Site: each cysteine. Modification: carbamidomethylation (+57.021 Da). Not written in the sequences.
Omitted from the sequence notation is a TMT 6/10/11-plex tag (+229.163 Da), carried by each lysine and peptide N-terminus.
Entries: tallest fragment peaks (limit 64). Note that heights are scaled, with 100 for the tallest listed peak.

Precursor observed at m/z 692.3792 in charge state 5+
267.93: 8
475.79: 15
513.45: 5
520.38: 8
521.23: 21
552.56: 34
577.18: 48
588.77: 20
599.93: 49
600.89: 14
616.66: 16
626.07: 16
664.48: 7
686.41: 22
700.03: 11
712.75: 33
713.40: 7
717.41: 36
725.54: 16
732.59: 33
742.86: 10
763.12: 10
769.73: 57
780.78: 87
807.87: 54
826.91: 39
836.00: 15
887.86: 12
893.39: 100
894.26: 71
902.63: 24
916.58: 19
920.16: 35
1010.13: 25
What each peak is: 513.45 is b3, 520.38 is b7²⁺, 577.18 is b8²⁺, 599.93 is y9²⁺, 717.41 is y17³⁺, 725.54 is y4, 769.73 is y19³⁺, 780.78 is b12²⁺, 836.00 is y13²⁺, 893.39 is y14²⁺, 902.63 is b6
Top candidate: LAVIEFHLGVNHIDTEELSAGEEHLVK
P(correct): 0.99
Mods: only the fixed ones
Monoisotopic mass: 3456.8659 Da
Intensity explained: 46%
Bond coverage: 10 of 26
Source protein: KIF-binding protein (KIFBP, Q96EK5)
Position in protein: 94-120
Precursor neutral mass: 3456.860 Da
Order not shown by the fragments: L1-V3, I4-F6, G9-V10, N11-H12, T15-L18, S19-E23, H24-K27

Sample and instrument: Taxonomy: Homo sapiens. Experimental condition: material: cell line lysate. Digestion of the proteins employed trypsin. Which instrument and fragmentation? Orbitrap Fusion and CID. Fragment m/z values are accurate only to about 0.5.